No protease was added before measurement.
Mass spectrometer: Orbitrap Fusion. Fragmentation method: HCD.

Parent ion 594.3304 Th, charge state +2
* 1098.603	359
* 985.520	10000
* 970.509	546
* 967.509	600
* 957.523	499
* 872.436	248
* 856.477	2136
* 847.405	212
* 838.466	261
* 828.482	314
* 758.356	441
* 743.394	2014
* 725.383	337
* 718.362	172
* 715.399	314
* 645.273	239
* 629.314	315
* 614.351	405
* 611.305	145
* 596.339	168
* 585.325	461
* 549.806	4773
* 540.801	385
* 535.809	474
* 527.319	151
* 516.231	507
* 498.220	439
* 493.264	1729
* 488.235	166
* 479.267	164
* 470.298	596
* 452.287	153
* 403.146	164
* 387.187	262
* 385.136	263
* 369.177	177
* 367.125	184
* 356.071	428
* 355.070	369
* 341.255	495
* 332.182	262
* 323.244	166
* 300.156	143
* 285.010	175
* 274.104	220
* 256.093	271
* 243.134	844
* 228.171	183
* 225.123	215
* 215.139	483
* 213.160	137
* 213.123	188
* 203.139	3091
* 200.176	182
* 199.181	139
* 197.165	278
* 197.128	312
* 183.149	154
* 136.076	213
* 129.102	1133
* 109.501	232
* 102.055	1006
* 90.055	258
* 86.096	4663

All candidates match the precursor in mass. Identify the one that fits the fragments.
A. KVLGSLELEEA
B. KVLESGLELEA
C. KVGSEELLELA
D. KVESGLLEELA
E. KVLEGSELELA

Answer: E
Number of matched b and y ions: 6 for A, 11 for B, 10 for C, 10 for D and 16 for E.

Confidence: almost certain
Peak assignments: 86.096 (Imm-L/I) | 90.055 (y1) | 102.055 (Imm-E) | 200.176 (a2) | 203.139 (y2) | 213.160 (internal VL) | 215.139 (internal LE-CO) | 225.123 (internal LE-H2O) | 228.171 (b2) | 243.134 (internal LE) | 256.093 (internal EGS-H2O) | 274.104 (internal EGS) | 300.156 (internal LEG) | 323.244 (b3-H2O) | 332.182 (y3) | 341.255 (b3) | 387.187 (internal LEGS) | 403.146 (internal EGSE) | 452.287 (b4-H2O) | 470.298 (b4) | 493.264 (b9++) | 527.319 (b5) | 540.801 (b10-H2O++) | 549.806 (b10++) | 585.325 (prec-H2O++) | 596.339 (b6-H2O) | 614.351 (b6) | 715.399 (a7) | 718.362 (y7) | 725.383 (b7-H2O) | 743.394 (b7) | 828.482 (a8) | 838.466 (b8-H2O) | 847.405 (y8) | 856.477 (b8) | 957.523 (a9) | 967.509 (b9-H2O) | 985.520 (b9) | 1098.603 (b10)